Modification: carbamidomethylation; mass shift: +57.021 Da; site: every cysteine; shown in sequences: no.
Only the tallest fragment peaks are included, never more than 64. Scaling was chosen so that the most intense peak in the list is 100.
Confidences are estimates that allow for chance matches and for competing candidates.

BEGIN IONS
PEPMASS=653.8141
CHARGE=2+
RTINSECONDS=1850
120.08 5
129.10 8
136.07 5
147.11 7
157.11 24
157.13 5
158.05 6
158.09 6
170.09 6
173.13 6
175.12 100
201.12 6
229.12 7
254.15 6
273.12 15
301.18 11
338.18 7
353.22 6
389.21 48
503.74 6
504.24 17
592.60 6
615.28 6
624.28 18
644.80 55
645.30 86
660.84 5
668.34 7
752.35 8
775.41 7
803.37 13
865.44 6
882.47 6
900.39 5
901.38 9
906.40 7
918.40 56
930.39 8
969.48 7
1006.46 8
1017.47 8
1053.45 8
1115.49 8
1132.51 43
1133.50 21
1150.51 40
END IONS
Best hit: RPFSWEDVDR
ID confidence: near certain, 99%
Calculated monoisotopic mass: 1305.6102 Da | Bond coverage: 6 of 9 | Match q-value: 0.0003 | Source protein: Bromodomain-containing protein 1 (BRD1, O95696) | Location: 693-702 | Taxon: Homo sapiens | Observed mass: 1305.614 Da | Order not shown by the fragments: F3-E6
Peak annotations:
| m/z | ion |
|---|---|
| 120.08 | F immonium |
| 157.11 | y1-H2O |
| 158.09 | y1-NH3 |
| 175.12 | y1 |
| 273.12 | y2-NH3 |
| 389.21 | y3 |
| 504.24 | y4 |
| 615.28 | y5-H2O |
| 644.80 | prec-H2O²⁺ |
| 645.30 | prec-NH3²⁺ |
| 803.37 | b6 |
| 900.39 | b7-H2O |
| 901.38 | b7-NH3 |
| 918.40 | b7 |
| 1017.47 | b8 |
| 1053.45 | y8 |
| 1115.49 | b9-NH3 |
| 1132.51 | b9 |
| 1133.50 | y9-NH3 |
| 1150.51 | y9 |

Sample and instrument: Enzyme: trypsin. Instrument: Orbitrap Exploris 480 (fragmentation by HCD).